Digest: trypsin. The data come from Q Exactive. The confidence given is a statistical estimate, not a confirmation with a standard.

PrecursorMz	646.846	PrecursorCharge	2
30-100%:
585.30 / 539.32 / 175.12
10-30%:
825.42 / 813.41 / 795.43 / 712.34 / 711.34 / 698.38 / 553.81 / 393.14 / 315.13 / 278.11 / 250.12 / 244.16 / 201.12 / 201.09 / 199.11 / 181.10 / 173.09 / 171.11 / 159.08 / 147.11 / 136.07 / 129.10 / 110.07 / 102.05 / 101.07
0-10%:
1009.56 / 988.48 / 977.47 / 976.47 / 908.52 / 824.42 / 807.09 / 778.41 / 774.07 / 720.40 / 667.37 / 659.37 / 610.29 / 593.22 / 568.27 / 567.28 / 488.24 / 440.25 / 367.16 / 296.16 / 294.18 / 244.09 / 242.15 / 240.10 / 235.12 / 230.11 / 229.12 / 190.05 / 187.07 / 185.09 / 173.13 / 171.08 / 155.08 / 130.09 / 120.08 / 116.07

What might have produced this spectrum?
DAPTLQQPPTPK
Conf.: 99%
Lower-ranked matches: none in contention

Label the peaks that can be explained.
539.32 [y5], 129.10 [y1-H2O], 244.16 [y2], 553.81 [y10++], 147.11 [y1], 101.07 [Q immonium], 795.43 [y7], 159.08 [a2], 130.09 [y1-NH3], 908.52 [y8], 1009.56 [y9], 778.41 [y7-NH3], 667.37 [y6], 367.16 [b4-H2O], 296.16 [internal-PPT], 187.07 [b2], 440.25 [internal-PTLQ]